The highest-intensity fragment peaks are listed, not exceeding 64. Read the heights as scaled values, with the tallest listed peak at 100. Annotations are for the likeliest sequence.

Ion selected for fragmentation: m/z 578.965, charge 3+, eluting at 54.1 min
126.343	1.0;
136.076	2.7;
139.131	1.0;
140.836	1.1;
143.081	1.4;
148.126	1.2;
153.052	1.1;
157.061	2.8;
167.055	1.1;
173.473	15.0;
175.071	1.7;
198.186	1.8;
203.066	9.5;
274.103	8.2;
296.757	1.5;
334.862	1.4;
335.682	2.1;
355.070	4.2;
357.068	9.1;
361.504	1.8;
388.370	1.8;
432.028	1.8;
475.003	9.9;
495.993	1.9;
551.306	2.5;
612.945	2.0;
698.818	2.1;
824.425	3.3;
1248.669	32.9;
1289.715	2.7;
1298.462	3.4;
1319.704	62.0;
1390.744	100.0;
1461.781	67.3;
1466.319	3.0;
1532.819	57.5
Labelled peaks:
y13: 1390.744
y14: 1461.781
y12: 1319.704
y15: 1532.819
y11: 1248.669
b2: 203.066
b3: 274.103
y16(2+): 824.425
y10(2+): 551.306
a2: 175.071
internal-AA: 143.081
Call: SDAAAAFAGLSREEALR (fairly high)
PTMs: none
Matched intensity: 82%
Measured neutral mass: 1733.873 Da

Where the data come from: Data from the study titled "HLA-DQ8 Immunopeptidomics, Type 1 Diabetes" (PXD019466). This one is from Homo sapiens. Keep in mind that nobody digested this sample with a protease before measuring it. Acquired on Orbitrap Fusion.